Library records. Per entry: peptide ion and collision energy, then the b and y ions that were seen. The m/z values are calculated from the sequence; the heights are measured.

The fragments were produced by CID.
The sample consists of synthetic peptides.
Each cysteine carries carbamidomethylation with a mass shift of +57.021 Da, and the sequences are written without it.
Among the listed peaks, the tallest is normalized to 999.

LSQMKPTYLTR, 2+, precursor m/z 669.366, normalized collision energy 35
276.1666/20 (y2), 329.1819/80 (b3), 389.2507/10 (y3), 439.7584/20 (y7++), 460.2224/80 (b4),
552.3140/30 (y4), 569.3079/50 (y9++), 588.3174/20 (b5), 612.8239/190 (y10++), 653.3617/20 (y5),
750.4145/999 (y6), 878.5094/240 (y7), 949.4811/10 (b8), 1009.5499/150 (y8), 1062.5652/20 (b9),
1137.6085/10 (y9), 1163.6129/10 (b10)

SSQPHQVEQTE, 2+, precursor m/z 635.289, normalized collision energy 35
249.1081/410 (y2), 303.1299/30 (b3), 377.1667/130 (y3), 447.2092/10 (b8++), 506.2093/170 (y4),
511.2385/130 (b9++), 537.2416/80 (b5), 548.2569/250 (y9++), 561.7623/999 (b10++), 591.7729/60 (y10++),
605.2777/70 (y5), 665.3002/120 (b6), 733.3363/50 (y6), 764.3686/490 (b7), 870.3952/20 (y7),
893.4112/480 (b8), 967.4479/440 (y8), 1021.4697/769 (b9), 1095.5065/20 (y9), 1122.5175/60 (b10)

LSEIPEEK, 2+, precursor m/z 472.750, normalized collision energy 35
147.1128/20 (y1), 201.1234/330 (b2), 251.6290/50 (y4++), 276.1554/90 (y2), 330.1660/180 (b3),
372.6924/40 (y6++), 405.1980/20 (y3), 416.2083/90 (y7++), 443.2500/380 (b4), 502.2508/839 (y4),
615.3348/390 (y5), 669.3454/70 (b6), 744.3774/999 (y6), 798.3880/40 (b7), 831.4094/380 (y7)

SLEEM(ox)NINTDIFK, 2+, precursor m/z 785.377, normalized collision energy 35
294.1812/200 (y2), 330.1660/40 (b3), 407.2653/90 (y3), 459.2086/70 (b4), 522.2922/190 (y4),
556.2762/40 (y9++), 606.2440/80 (b5), 620.7975/50 (y10++), 623.3399/220 (y5), 685.3188/170 (y11++),
720.2869/180 (b6), 737.3828/999 (y6), 741.8609/40 (y12++), 833.3710/300 (b7), 850.4669/200 (y7),
947.4139/90 (b8), 964.5098/390 (y8), 1048.4615/80 (b9), 1111.5452/260 (y9), 1163.4885/70 (b10),
1240.5878/230 (y10), 1276.5725/160 (b11), 1369.6304/80 (y11), 1423.6410/80 (b12)

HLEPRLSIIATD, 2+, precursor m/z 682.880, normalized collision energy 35
235.0925/50 (y2), 251.1503/220 (b2), 306.1296/20 (y3), 373.7190/50 (b6++), 380.1928/90 (b3),
417.2350/20 (b7++), 419.2137/10 (y4), 444.7611/30 (y8++), 473.7771/160 (b8++), 530.3191/579 (b9++),
532.2977/10 (y5), 557.8088/20 (y10++), 565.8376/999 (b10++), 614.3508/20 (y11++), 616.3615/859 (b11++),
619.3297/20 (y6), 633.3467/20 (b5), 746.4308/20 (b6), 833.4628/30 (b7), 946.5469/200 (b8),
985.5677/440 (y9), 1059.6310/220 (b9), 1114.6102/370 (y10), 1130.6681/170 (b10), 1227.6943/130 (y11)

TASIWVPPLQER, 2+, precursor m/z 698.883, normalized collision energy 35
373.2082/20 (b4), 512.7823/20 (y8++), 559.2875/50 (b5), 569.3244/30 (y9++), 612.8404/20 (y10++),
642.3569/30 (y5), 658.3559/360 (b6), 739.4097/999 (y6), 838.4781/170 (y7), 965.5455/20 (b9),
1024.5575/160 (y8)